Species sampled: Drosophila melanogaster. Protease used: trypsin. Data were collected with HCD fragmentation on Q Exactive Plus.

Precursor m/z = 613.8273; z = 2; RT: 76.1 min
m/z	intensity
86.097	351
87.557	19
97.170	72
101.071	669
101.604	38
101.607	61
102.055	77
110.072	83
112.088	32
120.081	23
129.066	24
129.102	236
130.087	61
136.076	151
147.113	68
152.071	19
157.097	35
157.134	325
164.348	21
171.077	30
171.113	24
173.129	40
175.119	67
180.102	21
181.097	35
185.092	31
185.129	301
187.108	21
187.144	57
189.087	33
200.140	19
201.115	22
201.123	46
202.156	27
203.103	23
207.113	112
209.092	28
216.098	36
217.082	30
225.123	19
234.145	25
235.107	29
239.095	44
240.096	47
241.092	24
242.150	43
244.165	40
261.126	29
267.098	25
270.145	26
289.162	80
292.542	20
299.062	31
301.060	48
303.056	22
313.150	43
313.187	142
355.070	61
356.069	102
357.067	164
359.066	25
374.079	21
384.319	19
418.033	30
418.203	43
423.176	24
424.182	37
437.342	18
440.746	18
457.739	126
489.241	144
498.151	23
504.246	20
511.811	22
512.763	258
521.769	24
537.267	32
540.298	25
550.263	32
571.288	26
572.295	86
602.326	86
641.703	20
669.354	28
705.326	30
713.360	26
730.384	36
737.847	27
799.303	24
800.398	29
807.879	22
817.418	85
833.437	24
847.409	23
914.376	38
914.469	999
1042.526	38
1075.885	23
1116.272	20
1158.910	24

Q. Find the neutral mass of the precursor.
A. The calculation (m/z − 1.00728) × 2 returns 1225.640 Da.

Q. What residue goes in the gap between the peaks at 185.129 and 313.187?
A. Subtraction gives 128.058, which matches the residue mass of glutamine (Q) (128.059).

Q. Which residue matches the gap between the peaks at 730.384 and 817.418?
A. The difference is 87.034, which corresponds to serine (S), residue mass 87.032.

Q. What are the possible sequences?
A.
* ALQPSQLAENR - confident, 99%

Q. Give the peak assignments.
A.
86.097	immonium L/I
101.071	immonium Q
102.055	immonium E
112.088	immonium R-17
157.097	internal-PS-28
157.134	a(2)
175.119	y(1)
185.092	internal-PS
185.129	b(2)
216.098	internal-SQ
242.150	internal-LQ
289.162	y(2)
313.150	internal-QPS
313.187	b(3)
418.203	y(3)
457.739	y(8)(2+)
489.241	y(4)
512.763	y(9)-18(2+)
521.769	y(9)(2+)
602.326	y(5)
713.360	y(6)-17
730.384	y(6)
817.418	y(7)
914.469	y(8)
1042.526	y(9)

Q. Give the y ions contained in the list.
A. y1, y2, y3, y4, y5, y6, y7, y8 and y9.